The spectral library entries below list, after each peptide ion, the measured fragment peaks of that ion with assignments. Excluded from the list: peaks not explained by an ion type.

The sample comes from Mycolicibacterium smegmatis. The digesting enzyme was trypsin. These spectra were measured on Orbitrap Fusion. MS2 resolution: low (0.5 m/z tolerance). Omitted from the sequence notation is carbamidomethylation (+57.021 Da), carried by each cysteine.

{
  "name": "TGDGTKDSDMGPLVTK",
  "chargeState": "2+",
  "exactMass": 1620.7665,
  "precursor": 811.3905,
  "peaks": [[129.09, 74, "y1-H2O"], [147.11, 36, "y1"], [159.04, 19, "b2"], [230.15, 49, "y2-H2O"], [248.17, 100, "y2"], [274.19, 19, "b3"], [347.21, 50, "y3"], [557.33, 19, "y5"], [581.86, 38, "b12(2+)"], [614.43, 24, "y6"], [675.26, 34, "b7"], [732.52, 18, "y14(2+)"], [738.49, 23, "b15(2+)"], [745.49, 36, "y7"], [947.44, 35, "y9"], [1062.56, 36, "y10"], [1065.43, 31, "b11"], [1273.60, 20, "y12-H2O"], [1275.59, 27, "b13"]]
}
Certainty: 99%